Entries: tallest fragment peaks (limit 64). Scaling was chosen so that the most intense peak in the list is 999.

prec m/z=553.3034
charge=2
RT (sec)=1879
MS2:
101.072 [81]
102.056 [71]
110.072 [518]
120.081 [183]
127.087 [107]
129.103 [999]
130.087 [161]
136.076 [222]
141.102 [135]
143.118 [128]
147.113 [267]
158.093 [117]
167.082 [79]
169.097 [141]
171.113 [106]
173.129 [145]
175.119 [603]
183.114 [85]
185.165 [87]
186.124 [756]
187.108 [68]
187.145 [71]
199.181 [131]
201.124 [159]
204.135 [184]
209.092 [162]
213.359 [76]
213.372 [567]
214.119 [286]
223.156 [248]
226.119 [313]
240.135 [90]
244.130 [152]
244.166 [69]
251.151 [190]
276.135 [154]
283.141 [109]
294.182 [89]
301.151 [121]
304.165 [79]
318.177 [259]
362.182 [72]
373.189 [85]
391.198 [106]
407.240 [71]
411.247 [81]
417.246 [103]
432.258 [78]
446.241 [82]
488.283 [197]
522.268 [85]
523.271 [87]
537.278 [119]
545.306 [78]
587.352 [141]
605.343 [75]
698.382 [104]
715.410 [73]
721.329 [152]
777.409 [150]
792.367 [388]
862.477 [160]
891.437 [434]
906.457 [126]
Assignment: DKFQVAVNGK [0.99]
Formula: C49H80N14O15 | Share of listed intensity explained: 40% | Taxon: Homo sapiens | Measured neutral mass: 1104.592 Da | Order not shown by the fragments: D1-K2
Peak annotations: y1 +K 147.113, y2 +G 204.135, y3 +N 318.177, y4 +V 417.246, y5 +A 488.283, y6 +V 587.352, y6^2 294.182, y7 +Q 715.410, y8 +F 862.477, b2 +DK 244.130, b3 +F 391.198, y1-18 129.103, y1-17 130.087, y2-18 186.124, y2-17 187.108, y3-17 301.151, y7-17 698.382, b2-18 226.119, b3-18 373.189, internal-FQVA 446.241, Imm-Q 101.072, Imm-F 120.081

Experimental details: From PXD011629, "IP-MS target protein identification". Digestion of the proteins employed trypsin. The data were collected using HCD fragmentation.